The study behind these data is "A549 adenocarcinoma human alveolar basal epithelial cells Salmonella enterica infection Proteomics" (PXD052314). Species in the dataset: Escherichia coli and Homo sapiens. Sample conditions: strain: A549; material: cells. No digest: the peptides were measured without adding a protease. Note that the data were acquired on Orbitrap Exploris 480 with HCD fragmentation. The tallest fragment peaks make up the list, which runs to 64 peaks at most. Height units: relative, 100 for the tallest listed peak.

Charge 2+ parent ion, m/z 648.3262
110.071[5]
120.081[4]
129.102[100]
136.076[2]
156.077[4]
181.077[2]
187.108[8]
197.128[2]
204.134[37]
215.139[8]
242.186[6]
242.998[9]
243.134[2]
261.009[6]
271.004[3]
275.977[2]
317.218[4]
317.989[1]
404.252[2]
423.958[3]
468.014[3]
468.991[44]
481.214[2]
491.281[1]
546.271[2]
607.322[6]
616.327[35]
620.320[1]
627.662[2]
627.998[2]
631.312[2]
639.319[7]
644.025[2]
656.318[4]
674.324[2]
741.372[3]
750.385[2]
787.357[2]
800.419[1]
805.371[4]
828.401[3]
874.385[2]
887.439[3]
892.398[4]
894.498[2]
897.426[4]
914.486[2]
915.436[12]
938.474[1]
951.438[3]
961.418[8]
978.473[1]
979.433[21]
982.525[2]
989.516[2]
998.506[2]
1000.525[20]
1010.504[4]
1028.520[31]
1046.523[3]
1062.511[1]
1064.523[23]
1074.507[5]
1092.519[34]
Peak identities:
204.134 y2
317.218 y3
404.252 y4
491.281 y5
750.385 y8
243.134 b2
546.271 b4
674.324 b6
805.371 b7
892.398 b8
979.433 b9
1092.519 b10
187.108 y2-NH3
989.516 y10-CH4SO
656.318 b6-H2O
741.372 b7-CH4SO
787.357 b7-H2O
828.401 b8-CH4SO
874.385 b8-H2O
915.436 b9-CH4SO
961.418 b9-H2O
481.214 b9-H2O++
1028.520 b10-CH4SO
1074.507 b10-H2O
215.139 a2
951.438 a9
1064.523 a10
616.327 parent-CH4SO++
639.319 parent-H2O++
Candidate: EIM[Oxidation]RAGMSSLKG - almost certain, 99%
Mods: oxidation on M3
Chemical formula: C52H94N16O18S2
Theoretical neutral mass: 1294.6373 Da
Mass error: +0.4 ppm
Intensity explained: 51%
Bond coverage: 7 of 11
Source protein: T-complex protein 1 subunit zeta (CCT6A, P40227)
Position in protein: 520-531
Protein's organism: Homo sapiens